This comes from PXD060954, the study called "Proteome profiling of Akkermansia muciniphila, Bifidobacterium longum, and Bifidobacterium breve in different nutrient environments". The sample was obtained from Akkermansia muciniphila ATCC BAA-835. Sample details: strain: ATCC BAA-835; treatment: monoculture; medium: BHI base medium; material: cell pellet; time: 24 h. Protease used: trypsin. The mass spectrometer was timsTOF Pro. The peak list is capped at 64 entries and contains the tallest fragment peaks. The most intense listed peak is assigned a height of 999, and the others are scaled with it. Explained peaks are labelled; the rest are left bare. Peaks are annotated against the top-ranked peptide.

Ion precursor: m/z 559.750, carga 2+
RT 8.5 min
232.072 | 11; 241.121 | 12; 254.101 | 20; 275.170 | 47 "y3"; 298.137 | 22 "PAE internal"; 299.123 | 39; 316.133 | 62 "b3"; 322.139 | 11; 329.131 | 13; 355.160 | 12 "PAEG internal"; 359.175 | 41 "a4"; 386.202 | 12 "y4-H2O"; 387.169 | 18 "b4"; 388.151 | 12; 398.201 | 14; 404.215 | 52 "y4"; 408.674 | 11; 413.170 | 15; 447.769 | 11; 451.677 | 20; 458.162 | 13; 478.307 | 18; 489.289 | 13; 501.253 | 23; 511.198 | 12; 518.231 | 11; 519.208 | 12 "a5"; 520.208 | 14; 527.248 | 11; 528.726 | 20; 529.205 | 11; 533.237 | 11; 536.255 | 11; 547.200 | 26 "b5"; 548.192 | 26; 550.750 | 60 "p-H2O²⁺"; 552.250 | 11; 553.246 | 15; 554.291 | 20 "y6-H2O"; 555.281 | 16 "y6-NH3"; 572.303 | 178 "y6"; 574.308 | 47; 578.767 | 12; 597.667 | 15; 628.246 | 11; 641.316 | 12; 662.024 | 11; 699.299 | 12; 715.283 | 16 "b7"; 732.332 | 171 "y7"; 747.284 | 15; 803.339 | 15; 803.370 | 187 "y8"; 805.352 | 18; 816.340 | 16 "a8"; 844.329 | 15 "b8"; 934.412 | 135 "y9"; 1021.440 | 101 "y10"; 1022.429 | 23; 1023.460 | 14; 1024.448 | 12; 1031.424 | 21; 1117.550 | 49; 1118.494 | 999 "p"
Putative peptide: PSMAC(cam)PAEGAK
Estimated confidence: high
Modifications: carbamidomethylation on C5
Formula: C45H75N13O16S2
Share of listed intensity explained: 76%
Bond coverage: 7 of 10
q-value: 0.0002
Protein match: oxoglutarate dehydrogenase (succinyl-transferring) (Amuc_1693, B2UM67)
Neutral mass: 1117.485 Da